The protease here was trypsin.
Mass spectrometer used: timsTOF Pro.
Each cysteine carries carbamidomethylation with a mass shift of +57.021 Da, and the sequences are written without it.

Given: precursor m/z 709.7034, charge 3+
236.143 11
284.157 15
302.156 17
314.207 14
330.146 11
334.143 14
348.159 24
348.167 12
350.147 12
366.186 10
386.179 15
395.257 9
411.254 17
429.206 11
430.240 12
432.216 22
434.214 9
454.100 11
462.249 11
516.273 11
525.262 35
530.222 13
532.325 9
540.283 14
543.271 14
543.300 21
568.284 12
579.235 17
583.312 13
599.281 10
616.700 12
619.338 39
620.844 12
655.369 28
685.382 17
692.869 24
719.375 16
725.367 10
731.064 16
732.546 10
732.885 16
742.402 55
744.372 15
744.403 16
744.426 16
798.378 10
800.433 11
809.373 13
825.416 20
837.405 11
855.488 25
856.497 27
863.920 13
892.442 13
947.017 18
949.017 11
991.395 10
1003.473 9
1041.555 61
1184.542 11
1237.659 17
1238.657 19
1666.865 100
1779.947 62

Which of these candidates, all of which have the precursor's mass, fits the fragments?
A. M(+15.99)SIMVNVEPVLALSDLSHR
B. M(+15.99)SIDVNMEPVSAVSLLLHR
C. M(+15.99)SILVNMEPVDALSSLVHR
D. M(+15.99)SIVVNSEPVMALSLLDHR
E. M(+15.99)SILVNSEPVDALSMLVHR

E; M(+15.99)SILVNSEPVDALSMLVHR.

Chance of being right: 99%
Annotation:
m/z 1666.865: y15
m/z 1779.947: y16
m/z 1041.555: y9
m/z 742.402: y6
m/z 619.338: y11²⁺
m/z 655.369: y5
m/z 856.497: y7 iso1
m/z 855.488: y7
m/z 348.159: b3
m/z 825.416: y15-NH3²⁺
m/z 1238.657: y11 iso1
m/z 947.017: y17²⁺
m/z 411.254: y3
m/z 1237.659: y11
m/z 744.372: b7-NH3
m/z 314.207: int SIL
m/z 583.312: int PVDALS
m/z 330.146: b3-H2O
m/z 1184.542: b11-NH3
m/z 725.367: y6-NH3